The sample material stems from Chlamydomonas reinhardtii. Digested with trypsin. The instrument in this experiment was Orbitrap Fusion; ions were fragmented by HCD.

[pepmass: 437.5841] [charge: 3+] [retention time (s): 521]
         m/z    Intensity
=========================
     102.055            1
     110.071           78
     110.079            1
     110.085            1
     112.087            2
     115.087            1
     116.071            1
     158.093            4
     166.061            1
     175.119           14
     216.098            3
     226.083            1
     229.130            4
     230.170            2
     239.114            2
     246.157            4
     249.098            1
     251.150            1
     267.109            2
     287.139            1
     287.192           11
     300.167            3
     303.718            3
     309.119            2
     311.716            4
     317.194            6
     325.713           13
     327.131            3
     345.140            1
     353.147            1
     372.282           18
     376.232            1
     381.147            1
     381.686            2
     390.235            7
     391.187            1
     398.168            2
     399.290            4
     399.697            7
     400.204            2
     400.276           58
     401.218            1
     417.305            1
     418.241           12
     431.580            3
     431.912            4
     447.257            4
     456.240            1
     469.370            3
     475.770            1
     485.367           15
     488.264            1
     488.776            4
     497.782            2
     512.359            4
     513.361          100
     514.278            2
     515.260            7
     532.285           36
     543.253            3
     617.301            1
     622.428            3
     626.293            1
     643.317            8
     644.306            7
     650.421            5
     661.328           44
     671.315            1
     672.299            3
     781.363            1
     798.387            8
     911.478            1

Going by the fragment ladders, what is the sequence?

A precursor at m/z 437.5841 with charge 3+ means a neutral mass of 1309.730 Da.

y-ion series, C-terminus onward, starting at 19.018 (water plus a proton):
y1 175.119: +156.101 = R
y2 246.157: +71.038 = A
y3 317.194: +71.037 = A
y4 418.241: +101.047 = T
y5 532.285: +114.044 = N
y6 661.328: +129.043 = E
y7 798.387: +137.059 = H
y8 911.478: +113.091 = L/I
Subtracting the last y ion from MH+: 399.26 = perhaps A + V, or G + L/I, after taking off the terminal +229.16 (order unknown)

b series (read from the N-terminus; start 1.007, a proton):
b1 287.192: +286.185 = G with the terminal +229.16
b2 400.276: +113.084 = L/I
b3 513.361: +113.085 = L/I
b4 650.421: +137.060 = H

The matched peptide reads [TMT6plex]-GILHENTAAR and has a calculated mass of 1309.731 Da. The masses do not tell L from I, so that choice is not read from the ladders.

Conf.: very strong
Peak identities:
102.055  imm. E
110.071  imm. H
112.087  imm. R-NH3
158.093  y1-NH3
175.119  y1
216.098  int(NT)
229.130  y2-NH3
230.170  whole tag
239.114  int(HE-CO)
246.157  y2
249.098  int(HE-H2O)
251.150  int(LH)
267.109  int(HE)
287.192  b1
300.167  y3-NH3
317.194  y3
325.713  b4 2+
327.131  int(ENT-H2O)
345.140  int(ENT)
372.282  a2
390.235  b5 2+
391.187  y7-NH3 2+
399.697  y7 2+
400.276  b2
401.218  y4-NH3
418.241  y4
431.580  p-H2O 3+
431.912  p-NH3 3+
447.257  b6 2+
456.240  y8 2+
485.367  a3
488.776  b7-H2O 2+
497.782  b7 2+
513.361  b3
514.278  y5-H2O
515.260  y5-NH3
532.285  y5
622.428  a4
643.317  y6-H2O
644.306  y6-NH3
650.421  b4
661.328  y6
781.363  y7-NH3
798.387  y7
911.478  y8